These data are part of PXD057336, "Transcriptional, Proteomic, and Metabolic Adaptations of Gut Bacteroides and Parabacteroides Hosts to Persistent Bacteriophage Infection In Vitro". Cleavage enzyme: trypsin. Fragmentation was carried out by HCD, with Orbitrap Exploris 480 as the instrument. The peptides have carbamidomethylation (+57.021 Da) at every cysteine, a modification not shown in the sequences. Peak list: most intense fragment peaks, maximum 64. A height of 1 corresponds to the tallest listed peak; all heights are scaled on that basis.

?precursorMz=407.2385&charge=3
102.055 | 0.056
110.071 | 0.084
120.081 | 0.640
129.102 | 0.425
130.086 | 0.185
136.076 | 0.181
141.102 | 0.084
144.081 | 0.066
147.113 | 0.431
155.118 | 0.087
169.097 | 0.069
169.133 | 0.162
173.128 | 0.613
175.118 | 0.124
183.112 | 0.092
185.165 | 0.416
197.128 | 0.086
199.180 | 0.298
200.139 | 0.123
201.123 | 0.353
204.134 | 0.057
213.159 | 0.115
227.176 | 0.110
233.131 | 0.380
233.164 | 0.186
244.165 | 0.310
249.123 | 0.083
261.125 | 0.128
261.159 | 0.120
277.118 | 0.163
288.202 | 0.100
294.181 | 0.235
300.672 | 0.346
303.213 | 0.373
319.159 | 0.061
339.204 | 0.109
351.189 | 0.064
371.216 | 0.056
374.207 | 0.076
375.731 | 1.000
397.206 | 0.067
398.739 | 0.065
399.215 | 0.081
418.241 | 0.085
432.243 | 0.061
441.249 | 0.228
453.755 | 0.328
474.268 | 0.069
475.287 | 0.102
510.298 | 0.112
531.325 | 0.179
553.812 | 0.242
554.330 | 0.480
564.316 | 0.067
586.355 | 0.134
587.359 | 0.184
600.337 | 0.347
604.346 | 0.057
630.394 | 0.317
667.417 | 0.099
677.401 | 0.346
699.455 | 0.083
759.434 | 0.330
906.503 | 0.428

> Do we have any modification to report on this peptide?
No, none to report.

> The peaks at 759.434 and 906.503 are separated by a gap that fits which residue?
The separation is 147.069, consistent with phenylalanine (F) at residue mass 147.068.

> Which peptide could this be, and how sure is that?
ISIFEVIDKR
Match confidence: 99%

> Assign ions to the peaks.
120.081 -> immonium F, 173.128 -> a2, 906.503 -> y7, 303.213 -> y2, 201.123 -> b2, 759.434 -> y6, 453.755 -> y7^2, 630.394 -> y5, 553.812 -> y9^2, 531.325 -> y4, 175.118 -> y1, 510.298 -> y8^2, 183.112 -> b2-18, 418.241 -> y3, 102.055 -> immonium E, 371.216 -> y6-18^2

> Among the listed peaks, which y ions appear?
y1, y2, y3, y4, y5, y6, y7, y8 and y9.